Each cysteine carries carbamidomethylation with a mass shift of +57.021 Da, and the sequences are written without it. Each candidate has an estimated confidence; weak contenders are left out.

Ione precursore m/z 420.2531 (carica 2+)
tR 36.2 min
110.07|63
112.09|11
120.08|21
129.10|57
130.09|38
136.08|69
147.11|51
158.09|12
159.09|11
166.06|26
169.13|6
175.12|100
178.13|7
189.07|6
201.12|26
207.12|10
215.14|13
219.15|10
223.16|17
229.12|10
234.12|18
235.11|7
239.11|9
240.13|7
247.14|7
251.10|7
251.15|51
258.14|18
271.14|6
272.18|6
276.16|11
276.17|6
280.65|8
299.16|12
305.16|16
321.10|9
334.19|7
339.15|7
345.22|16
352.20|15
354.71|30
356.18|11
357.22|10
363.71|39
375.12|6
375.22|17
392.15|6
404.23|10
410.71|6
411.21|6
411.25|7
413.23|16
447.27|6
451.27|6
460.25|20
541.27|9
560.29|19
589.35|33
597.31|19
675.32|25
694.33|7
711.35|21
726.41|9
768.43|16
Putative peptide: LHTIVEK - 99%
Precursor mass error: +0.5 ppm | Share of listed intensity explained: 41% | Bond coverage: 6 of 6 | Protein: ATP-dependent protease ATPase subunit HslU (hslU, A0A857DI80) | Location: 411-417 | Measured neutral mass: 838.492 Da | Residues the ladder does not order: none
Ions assigned:
110.07	Imm-H
129.10	y1-H2O+
130.09	y1-NH3+
147.11	y1+
223.16	a2+
251.15	b2+
258.14	y2-H2O+
276.16	y2+
334.19	b3-H2O+
352.20	b3+
354.71	y6-H2O++
363.71	y6++
375.22	y3+
411.25	p-H2O++
447.27	b4-H2O+
451.27	int. HTIV
589.35	y5+
726.41	y6+

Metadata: In terms of species, the sample is from Dehalobacter restrictus. The digesting enzyme was trypsin. Instrument = Orbitrap Exploris 480; fragmentation = HCD.